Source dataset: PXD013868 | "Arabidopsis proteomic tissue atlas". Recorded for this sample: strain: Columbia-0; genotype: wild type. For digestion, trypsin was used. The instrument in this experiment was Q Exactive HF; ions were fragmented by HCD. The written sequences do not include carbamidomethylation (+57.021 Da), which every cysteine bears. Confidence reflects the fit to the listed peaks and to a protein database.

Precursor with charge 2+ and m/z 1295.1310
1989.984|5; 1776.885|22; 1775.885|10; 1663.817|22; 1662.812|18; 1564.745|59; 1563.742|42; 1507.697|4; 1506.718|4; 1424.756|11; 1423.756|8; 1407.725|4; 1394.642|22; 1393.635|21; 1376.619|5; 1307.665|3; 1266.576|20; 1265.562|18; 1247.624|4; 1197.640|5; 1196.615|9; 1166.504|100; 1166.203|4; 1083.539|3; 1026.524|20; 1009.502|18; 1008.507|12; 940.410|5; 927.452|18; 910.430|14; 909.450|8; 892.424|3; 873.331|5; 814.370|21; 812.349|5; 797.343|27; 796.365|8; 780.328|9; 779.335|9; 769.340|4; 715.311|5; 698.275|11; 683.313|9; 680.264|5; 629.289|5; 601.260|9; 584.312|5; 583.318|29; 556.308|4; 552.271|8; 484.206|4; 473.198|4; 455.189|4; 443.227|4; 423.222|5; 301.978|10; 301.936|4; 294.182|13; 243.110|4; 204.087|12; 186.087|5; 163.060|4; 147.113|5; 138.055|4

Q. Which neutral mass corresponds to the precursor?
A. 2588.247 Da, the result of (m/z minus 1.00728) times 2.

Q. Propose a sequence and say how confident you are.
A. GQGETGANVLVGIQVPEQEMEEFK
P(correct): 99%
Alternatives: nothing close

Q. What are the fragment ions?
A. 1166.504 -> y9 | 1564.745 -> y13 13C | 1563.742 -> y13 | 797.343 -> b9-NH3 | 1394.642 -> y11 13C | 1663.817 -> y14 13C | 1393.635 -> y11 | 814.370 -> b9 | 1026.524 -> b11 | 1266.576 -> y10 13C | 927.452 -> b10 | 1009.502 -> b11-NH3 | 1662.812 -> y14 | 1265.562 -> y10 | 910.430 -> b10-NH3 | 294.182 -> y2 | 1008.507 -> b11-H2O | 1424.756 -> b15 13C | 698.275 -> b8-NH3 | 1775.885 -> y15 | 683.313 -> y5 | 601.260 -> b7 | 1196.615 -> b13 | 552.271 -> y4 | 796.365 -> b9-H2O | 1423.756 -> b15 | 909.450 -> b10-H2O | 1376.619 -> y11-NH3 | 812.349 -> y6 | 186.087 -> b2 | 147.113 -> y1 | 715.311 -> b8 | 940.410 -> y7 | 423.222 -> y3 | 1506.718 -> y12 | 473.198 -> b5 | 455.189 -> b5-H2O | 484.206 -> PEQE internal | 243.110 -> b3 | 1307.665 -> b14-NH3 | 1083.539 -> b12

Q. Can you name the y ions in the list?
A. y1, y2, y3, y4, y5, y6, y7, y9, y10, y11, y12, y13, y14 and y15.

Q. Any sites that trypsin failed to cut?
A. No site was missed.

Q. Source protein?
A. Threonine dehydratase biosynthetic, chloroplastic (OMR1, Q9ZSS6), residues 545 to 568; number of other genes with the same peptide: 1.

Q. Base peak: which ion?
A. Ion: y9. m/z: 1166.504. Corresponds to the last 9 residues (PEQEMEEFK), charge 1+.